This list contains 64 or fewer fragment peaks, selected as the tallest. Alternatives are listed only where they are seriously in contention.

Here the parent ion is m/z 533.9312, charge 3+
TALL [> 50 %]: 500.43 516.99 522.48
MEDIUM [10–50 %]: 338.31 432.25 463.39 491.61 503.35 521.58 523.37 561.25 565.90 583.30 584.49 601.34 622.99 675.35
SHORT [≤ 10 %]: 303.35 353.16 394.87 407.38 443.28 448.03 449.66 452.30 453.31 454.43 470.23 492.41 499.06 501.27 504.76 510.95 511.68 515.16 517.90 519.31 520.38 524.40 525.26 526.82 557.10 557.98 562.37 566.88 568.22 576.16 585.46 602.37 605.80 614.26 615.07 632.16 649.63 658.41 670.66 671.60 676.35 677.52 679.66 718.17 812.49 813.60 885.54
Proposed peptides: {"EILNMPNLNEEQR": "secure, 99%"}
Modifications: none
Chemical formula: C66H110N20O24S
Monoisotopic mass: 1598.7723 Da
Precursor error: -0.3 ppm
Intensity explained: 38%
Species: Staphylococcus aureus
Precursor neutral mass: 1598.772 Da
Peaks accounted for:
338.31 y5++ or b3-H2O
394.87 y6++
432.25 y3
454.43 b8-H2O++
463.39 b8++
470.23 b4
500.43 y8++
561.25 y4
562.37 y4 isotope
565.90 y9++
583.30 b5-H2O
601.34 b5
602.37 b5 isotope
622.99 y10++
675.35 y5
676.35 y5 isotope
679.66 y11++
812.49 b7
813.60 b7 isotope

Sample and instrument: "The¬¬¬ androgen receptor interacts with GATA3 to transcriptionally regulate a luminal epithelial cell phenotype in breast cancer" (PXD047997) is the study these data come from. Organism(s): Homo sapiens. Sample conditions: material: breast cancer cell line chromatin; extract: chromatin immunoprecipitation (RIME). The peptides result from digestion with trypsin. Spectra from LTQ Orbitrap Velos, fragmentation method CID. Fragments were measured at unit resolution, so match them within 0.5 m/z.